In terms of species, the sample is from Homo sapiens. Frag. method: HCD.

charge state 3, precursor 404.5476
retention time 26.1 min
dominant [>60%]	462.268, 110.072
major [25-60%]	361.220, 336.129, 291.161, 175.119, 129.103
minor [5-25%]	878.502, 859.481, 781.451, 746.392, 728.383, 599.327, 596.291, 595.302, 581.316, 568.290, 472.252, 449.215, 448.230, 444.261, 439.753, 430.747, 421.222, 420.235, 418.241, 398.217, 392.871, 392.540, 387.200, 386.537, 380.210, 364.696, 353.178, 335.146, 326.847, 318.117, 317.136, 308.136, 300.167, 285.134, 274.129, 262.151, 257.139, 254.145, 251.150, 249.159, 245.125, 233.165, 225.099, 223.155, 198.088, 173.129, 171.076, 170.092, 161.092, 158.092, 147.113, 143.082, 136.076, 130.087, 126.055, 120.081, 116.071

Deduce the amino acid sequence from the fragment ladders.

The neutral mass of the precursor (m/z 404.5476, 3+) is 1210.621 Da.

y series, read from the C-terminus, starting from water plus a proton (19.018):
y1 175.119: +156.101 = R
y2 262.151: +87.032 = S
y3 361.220: +99.069 = V
y4 462.268: +101.048 = T
y5 599.327: +137.059 = H
y6 746.392: +147.065 = F
y7 859.481: +113.089 = L/I
From the final y ion to the whole peptide (MH+): 352.15 = a gap, not read here

Partial sequence: {352.15}LFHTVSR. Each L may be isoleucine.

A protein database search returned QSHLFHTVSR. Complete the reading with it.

352.15 Da is QSH, whose residues add up to 352.150.
The peptide's calculated mass is 1210.621 Da.

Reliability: 0.99
Explained peaks: 175.119 (y1), 262.151 (y2), 361.220 (y3), 462.268 (y4), 599.327 (y5), 300.167 (y5(2+)), 746.392 (y6), 859.481 (y7), 158.092 (y1-NH3), 245.125 (y2-NH3), 444.261 (y4-H2O), 581.316 (y5-H2O), 291.161 (y5-H2O(2+)), 728.383 (y6-H2O), 364.696 (y6-H2O(2+)), 198.088 (b2-H2O), 335.146 (b3-H2O), 336.129 (b3-NH3), 448.230 (b4-H2O), 449.215 (b4-NH3), 595.302 (b5-H2O), 223.155 (internal HL-CO), 225.099 (internal SH), 251.150 (internal HL), 257.139 (internal FH-CO), 285.134 (internal FH), 398.217 (internal HLF), 110.072 (immonium H), 120.081 (immonium F)